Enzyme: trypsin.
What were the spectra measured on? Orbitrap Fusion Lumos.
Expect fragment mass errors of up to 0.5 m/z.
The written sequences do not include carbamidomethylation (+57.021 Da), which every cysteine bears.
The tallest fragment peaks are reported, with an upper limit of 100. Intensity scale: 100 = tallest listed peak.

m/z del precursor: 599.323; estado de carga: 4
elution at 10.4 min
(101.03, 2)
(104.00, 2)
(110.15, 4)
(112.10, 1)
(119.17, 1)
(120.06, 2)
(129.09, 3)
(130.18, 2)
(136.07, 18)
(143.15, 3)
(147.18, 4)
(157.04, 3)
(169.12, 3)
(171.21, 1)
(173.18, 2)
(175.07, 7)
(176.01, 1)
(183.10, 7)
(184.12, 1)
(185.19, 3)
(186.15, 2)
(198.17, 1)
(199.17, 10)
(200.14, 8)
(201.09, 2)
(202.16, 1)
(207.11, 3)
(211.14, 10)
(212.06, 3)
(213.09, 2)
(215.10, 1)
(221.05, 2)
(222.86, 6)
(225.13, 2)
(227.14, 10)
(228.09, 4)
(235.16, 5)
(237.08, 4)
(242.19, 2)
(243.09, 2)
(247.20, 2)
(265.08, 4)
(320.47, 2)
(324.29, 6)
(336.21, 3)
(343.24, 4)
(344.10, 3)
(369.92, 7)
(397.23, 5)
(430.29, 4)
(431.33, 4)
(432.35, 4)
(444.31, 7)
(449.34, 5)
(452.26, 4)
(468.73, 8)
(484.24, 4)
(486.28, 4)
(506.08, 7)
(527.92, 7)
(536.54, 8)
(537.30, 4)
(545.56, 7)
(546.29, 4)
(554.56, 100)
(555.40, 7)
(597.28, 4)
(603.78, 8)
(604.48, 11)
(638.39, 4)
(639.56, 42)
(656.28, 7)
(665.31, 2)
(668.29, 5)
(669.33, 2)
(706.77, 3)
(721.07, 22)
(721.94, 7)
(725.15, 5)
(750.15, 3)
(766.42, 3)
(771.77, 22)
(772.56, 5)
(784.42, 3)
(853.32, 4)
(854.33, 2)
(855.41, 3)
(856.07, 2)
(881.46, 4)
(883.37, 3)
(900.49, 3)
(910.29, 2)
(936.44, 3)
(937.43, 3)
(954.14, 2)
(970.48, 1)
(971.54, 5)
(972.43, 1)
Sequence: MQHSLAGQTYAVPLIQPDLRR
Confidence: near certain, 99%
Also possible: none in contention
Monoisotopic mass: 2393.2638 Da; Intensity explained: 47%; Cleavages seen: 12 of 20; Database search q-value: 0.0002
Peak annotations:
110.15 immonium H
136.07 immonium Y
175.07 y1
199.17 b3 2+
444.31 y3
468.73 b9-H2O 2+
484.24 b4
554.56 y9 2+
597.28 b5
639.56 y11 2+
656.28 y5
668.29 b6
669.33 b6 M+1
721.07 y12 2+
771.77 y13 2+
784.42 y6
853.32 b8
854.33 b8 M+1